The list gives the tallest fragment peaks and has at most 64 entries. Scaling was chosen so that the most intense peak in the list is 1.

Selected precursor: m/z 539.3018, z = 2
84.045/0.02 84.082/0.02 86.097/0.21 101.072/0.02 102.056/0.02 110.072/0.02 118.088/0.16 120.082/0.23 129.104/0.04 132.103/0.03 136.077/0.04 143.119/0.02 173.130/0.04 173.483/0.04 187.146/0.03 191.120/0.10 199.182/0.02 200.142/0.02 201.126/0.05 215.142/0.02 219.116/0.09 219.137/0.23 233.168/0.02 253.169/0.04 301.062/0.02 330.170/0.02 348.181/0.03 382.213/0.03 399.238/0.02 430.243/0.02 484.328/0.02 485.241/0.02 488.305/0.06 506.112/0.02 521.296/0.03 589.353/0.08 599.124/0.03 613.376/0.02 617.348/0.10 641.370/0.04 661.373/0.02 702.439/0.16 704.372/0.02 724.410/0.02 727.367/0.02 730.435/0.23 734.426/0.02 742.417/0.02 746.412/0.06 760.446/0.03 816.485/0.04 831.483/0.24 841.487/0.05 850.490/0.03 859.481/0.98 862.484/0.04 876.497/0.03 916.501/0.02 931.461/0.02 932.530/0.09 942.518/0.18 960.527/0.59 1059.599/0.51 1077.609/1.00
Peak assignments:
- 118.088: y1 +V
- 219.137: y2 +T
- 348.181: y3 +E
- 746.412: y6 +REL
- 219.116: b2 +AF
- 488.305: b4 +LR
- 617.348: b5 +E
- 730.435: b6 +L
- 859.481: b7 +E
- 430.243: b7++
- 960.527: b8 +T
- 201.126: y2-H2O
- 330.170: y3-H2O
- 841.487: y7-H2O
- 942.518: b8-H2O
- 191.120: a2
- 589.353: a5
- 702.439: a6
- 831.483: a7
- 932.530: a8
- 1077.609: parent
- 399.238: internal LRE
- 84.045: imm. E-H2O
- 86.097: imm. L/I
- 102.056: imm. E
- 120.082: imm. F
Leading candidate: AFLRELETV
Match confidence: 0.99
PTMs: none | Chemical formula: C49H80N12O15 | Calculated monoisotopic mass: 1076.5866 Da | Order not shown by the fragments: A1-F2

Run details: The sample analysed here came from Homo sapiens. Protease treatment was omitted before the peptides were measured. MS/MS acquired on Orbitrap Fusion.